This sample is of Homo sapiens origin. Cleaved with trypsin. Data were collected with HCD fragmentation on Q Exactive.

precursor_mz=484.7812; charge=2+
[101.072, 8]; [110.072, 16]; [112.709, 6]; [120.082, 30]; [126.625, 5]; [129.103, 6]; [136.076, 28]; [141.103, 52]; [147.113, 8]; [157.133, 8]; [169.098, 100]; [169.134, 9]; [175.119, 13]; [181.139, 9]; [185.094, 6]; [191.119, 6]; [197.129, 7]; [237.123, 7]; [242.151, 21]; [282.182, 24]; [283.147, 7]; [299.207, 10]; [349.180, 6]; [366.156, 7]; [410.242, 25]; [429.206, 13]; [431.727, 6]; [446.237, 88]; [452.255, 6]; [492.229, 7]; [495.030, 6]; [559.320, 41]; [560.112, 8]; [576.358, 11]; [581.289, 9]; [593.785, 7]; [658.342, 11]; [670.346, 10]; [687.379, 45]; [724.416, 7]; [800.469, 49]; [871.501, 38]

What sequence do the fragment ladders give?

The precursor m/z of 484.7812 at charge 2+ translates to a neutral mass of 967.548 Da.

y series (read from the C-terminus; start 19.018, water plus a proton):
y1 175.119: +156.101 = R
y3 349.180: +174.061 = perhaps A + C, or S + S (order unknown)
y4 446.237: +97.057 = P
y5 559.320: +113.083 = L/I
y6 687.379: +128.059 = Q
y7 800.469: +113.090 = L/I
y8 871.501: +71.032 = A
From the final y ion to the full peptide (MH+): 97.05 = P

b series | from N-terminus | start H+ (1.007):
b2 169.098: +168.091 = perhaps A + P (order unknown)
b3 282.182: +113.084 = L/I
b4 410.242: +128.060 = Q

So far the sequence reads PALQLP<gap 174.061>R, with masses in place of the unread parts. Leu and Ile weigh the same, so both are written L.

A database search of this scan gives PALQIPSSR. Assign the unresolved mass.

Gap 174.061 -> SS (174.064)
Whole peptide: calculated 967.545 Da, measured 967.548.

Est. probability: 99%
Ion assignments: {"175.119": "y1", "349.180": "y3", "446.237": "y4", "559.320": "y5", "687.379": "y6", "800.469": "y7", "871.501": "y8", "169.098": "b2", "282.182": "b3", "410.242": "b4", "429.206": "y4-NH3", "141.103": "a2", "185.094": "PS internal", "242.151": "LQ internal", "101.072": "Q immonium"}